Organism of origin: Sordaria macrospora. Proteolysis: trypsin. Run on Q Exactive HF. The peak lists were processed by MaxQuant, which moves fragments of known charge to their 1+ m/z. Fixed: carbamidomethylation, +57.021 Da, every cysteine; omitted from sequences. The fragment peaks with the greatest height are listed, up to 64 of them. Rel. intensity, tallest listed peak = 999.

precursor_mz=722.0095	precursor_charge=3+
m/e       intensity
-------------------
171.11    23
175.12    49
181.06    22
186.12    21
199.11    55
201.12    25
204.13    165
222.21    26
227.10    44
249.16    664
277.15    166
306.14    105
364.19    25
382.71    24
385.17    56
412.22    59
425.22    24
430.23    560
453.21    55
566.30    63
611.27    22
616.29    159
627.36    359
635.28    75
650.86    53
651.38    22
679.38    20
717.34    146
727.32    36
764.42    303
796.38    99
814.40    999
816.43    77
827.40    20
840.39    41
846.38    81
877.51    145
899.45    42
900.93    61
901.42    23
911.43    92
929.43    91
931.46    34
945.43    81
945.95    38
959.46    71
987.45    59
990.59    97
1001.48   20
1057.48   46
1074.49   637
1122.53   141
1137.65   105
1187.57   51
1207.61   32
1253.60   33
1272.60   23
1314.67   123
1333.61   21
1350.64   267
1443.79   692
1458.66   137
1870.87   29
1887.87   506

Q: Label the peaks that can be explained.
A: 204.13 y(2) +GK; 430.23 y(4) +PE; 616.29 y(6) +GE; 717.34 y(7) +T; 814.40 y(8) +P; 929.43 y(9) +D; 1253.60 y(12) +PNL; 827.40 y(15)^2 +ERD; 900.93 y(16)^2 +F; 1887.87 y(17) +S; 277.15 b(2) +YL; 364.19 b(3) +S; 911.43 b(7); 1122.53 b(9) +PN; 1350.64 b(11) +LD; 186.12 y(2)-H2O; 412.22 y(4)-H2O; 796.38 y(8)-H2O; 1870.87 y(17)-NH3; 1333.61 b(11)-NH3; 249.16 a(2); 171.11 internal-PT-CO; 199.11 internal-PT; 201.12 internal-LS; 227.10 internal-EP; 385.17 internal-PTGE; 611.27 internal-PTGEPE

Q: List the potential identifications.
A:
- YLSFERDPNLDPTGEPEGK [0.99]

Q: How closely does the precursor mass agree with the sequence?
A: The error is -2.5 ppm, given a calculated m/z of 722.0113.

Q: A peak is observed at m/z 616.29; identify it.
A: Ion: y(6). m/z: 616.29. Corresponds to the last 6 residues (GEPEGK), charge 1+.

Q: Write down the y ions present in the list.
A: y2, y4, y6, y7, y8, y9, y12, y15, y16 and y17.